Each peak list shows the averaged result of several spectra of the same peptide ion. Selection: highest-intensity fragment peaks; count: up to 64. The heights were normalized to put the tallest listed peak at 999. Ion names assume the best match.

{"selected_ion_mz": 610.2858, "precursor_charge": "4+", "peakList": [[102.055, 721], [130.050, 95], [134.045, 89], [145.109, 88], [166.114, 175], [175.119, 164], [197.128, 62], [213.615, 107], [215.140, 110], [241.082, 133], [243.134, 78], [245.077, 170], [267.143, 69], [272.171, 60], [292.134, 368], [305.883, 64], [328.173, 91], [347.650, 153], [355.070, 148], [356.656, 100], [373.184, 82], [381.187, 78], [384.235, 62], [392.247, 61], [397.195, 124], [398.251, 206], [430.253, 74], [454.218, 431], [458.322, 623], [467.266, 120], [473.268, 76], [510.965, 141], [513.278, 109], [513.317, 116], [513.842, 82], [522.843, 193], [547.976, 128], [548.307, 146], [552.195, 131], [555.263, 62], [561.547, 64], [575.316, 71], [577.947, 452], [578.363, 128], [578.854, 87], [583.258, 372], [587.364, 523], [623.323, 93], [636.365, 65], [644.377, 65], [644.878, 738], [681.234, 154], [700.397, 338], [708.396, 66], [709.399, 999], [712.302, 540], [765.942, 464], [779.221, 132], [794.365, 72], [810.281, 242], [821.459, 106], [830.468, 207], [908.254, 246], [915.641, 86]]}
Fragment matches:
175.12 → y1
915.64 → y5
458.32 → y5 2+
305.88 → y5 3+
522.84 → y6 2+
587.36 → y7 2+
644.88 → y8 2+
430.25 → y8 3+
709.40 → y9 2+
473.27 → y9 3+
765.94 → y10 2+
510.97 → y10 3+
830.47 → y11 2+
779.22 → b6
908.25 → b7
513.84 → y6-H2O 2+
578.36 → y7-H2O 2+
578.85 → y7-NH3 2+
636.37 → y8-NH3 2+
700.40 → y9-H2O 2+
821.46 → y11-H2O 2+
328.17 → b3-H3PO4
552.20 → b5-H3PO4
681.23 → b6-H3PO4
810.28 → b7-H3PO4
197.13 → internal-PV
215.14 → internal-EL-CO
243.13 → internal-EL
245.08 → internal-ED
102.06 → imm. E
145.11 → whole tag
Candidate peptides:
* [iTRAQ4plex]-GGS[Phospho]S[Phospho]GEELEDEEPVK[iTRAQ4plex]K[iTRAQ4plex]R, probability 0.99
Chemical formula: C87[13C]9H162N25[15N]3O41P2
Cleavages seen: 8 of 16
Protein: Hepatoma-derived growth factor-related protein 2 (Hdgfl2, Q3UMU9)
Residues: 364-380
Protein's organism: Mus musculus

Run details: The sample was taken from Mus musculus. Ion dissociation was performed by HCD.